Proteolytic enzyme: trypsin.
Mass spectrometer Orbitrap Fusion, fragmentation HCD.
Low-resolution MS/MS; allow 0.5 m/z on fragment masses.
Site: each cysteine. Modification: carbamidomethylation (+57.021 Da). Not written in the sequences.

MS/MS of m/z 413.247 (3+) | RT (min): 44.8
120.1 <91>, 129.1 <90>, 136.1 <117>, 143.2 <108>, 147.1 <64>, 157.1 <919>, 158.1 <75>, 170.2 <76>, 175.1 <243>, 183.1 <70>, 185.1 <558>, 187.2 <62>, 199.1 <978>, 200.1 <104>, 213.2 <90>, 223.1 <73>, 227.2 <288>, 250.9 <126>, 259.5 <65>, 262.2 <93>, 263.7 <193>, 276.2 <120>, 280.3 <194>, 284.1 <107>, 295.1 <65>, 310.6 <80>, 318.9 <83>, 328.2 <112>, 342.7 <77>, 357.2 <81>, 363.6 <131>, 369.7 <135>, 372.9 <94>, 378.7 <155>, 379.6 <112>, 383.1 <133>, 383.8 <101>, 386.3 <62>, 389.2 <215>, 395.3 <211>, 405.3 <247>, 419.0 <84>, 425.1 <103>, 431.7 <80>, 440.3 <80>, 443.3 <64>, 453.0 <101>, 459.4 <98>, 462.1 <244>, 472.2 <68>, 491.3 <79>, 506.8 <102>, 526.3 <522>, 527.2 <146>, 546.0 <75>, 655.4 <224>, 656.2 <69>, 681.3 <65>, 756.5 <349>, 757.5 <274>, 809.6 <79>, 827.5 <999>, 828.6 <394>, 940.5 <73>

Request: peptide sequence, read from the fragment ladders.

A precursor at m/z 413.247 with charge 3+ means a neutral mass of 1236.719 Da.

Reading from the C-terminal end, the y series starts at water plus a proton (19.018):
y1 175.1: +156.1 = R
y2 276.2: +101.1 = T
y3 389.2: +113.0 = L/I
y4 526.3: +137.1 = H
y5 655.4: +129.1 = E
y6 756.5: +101.1 = T
y7 827.5: +71.0 = A
y8 940.5: +113.0 = L/I
MH+ - last y ion: 297.2 = a gap consistent with C(+57.02) + H

Together the steps give [297.2]LATEHLTR, with each open stretch written as its mass. Mass does not tell L from I, so L stands for either.

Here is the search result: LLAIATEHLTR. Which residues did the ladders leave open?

297.2: LLA, 297.205 by calculation
Its calculated mass is 1236.719 Da, and the precursor gives 1236.719.

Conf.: 99%
Peak labels: 157.1 = y1-H2O | 175.1 = y1 | 199.1 = a2 | 227.2 = b2 | 263.7 = y4 2+ | 276.2 = y2 | 280.3 = b3-H2O | 328.2 = y5 2+ | 378.7 = y6 2+ | 389.2 = y3 | 405.3 = y7-H2O 2+ | 425.1 = b8 2+ | 506.8 = y9 2+ | 526.3 = y4 | 527.2 = y4 13C | 655.4 = y5 | 756.5 = y6 | 827.5 = y7 | 828.6 = y7 13C | 940.5 = y8